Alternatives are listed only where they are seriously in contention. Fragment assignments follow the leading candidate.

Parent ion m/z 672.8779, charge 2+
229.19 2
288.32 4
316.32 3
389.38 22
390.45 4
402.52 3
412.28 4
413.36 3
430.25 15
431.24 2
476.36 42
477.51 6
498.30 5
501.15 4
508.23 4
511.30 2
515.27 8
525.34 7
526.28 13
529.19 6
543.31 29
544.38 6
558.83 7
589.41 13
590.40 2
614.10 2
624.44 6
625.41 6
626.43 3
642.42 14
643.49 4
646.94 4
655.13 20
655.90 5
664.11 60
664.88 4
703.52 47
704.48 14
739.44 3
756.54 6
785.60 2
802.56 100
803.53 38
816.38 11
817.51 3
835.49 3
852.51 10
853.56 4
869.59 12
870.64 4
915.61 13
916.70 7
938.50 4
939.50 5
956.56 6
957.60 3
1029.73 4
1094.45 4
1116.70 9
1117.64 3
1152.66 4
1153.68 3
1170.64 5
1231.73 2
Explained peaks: 389.38 (y3+); 476.36 (y4+); 589.41 (y5+); 703.52 (y6+); 802.56 (y7+); 915.61 (y8+); 1029.73 (y9+); 1116.70 (y10+); 1231.73 (y11+); 229.19 (b2+); 316.32 (b3+); 430.25 (b4+); 543.31 (b5+); 642.42 (b6+); 756.54 (b7+); 869.59 (b8+); 956.56 (b9+); 1170.64 (b11+); 785.60 (y7-NH3+); 412.28 (b4-H2O+); 525.34 (b5-H2O+); 526.28 (b5-NH3+); 624.44 (b6-H2O+); 739.44 (b7-NH3+); 852.51 (b8-NH3+); 938.50 (b9-H2O+); 939.50 (b9-NH3+); 1152.66 (b11-H2O+); 515.27 (a5+ or y9++); 664.11 (parent-H2O++); 390.45 (y3+ 13C); 431.24 (b4+ 13C); 477.51 (y4+ 13C); 544.38 (b5+ 13C); 590.40 (y5+ 13C); 643.49 (b6+ 13C); 704.48 (y6+ 13C); 803.53 (y7+ 13C); 853.56 (b8-NH3+ 13C); 870.64 (b8+ 13C); 916.70 (y8+ 13C); 957.60 (b9+ 13C); 1117.64 (y10+ 13C)
Peptide: IDSNIVNLSTIR (99%)
PTMs: none | Error: +0.3 ppm | Explained intensity: 84% | Observed mass: 1343.741 Da | Order taken from the database: T10-I11

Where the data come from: Organisms in this study: Bathymodiolus thermophilus and Bathymodiolus azoricus. Sample details: material: gill tissue. Digestion of the proteins employed trypsin. Expect fragment mass errors of up to 0.5 m/z.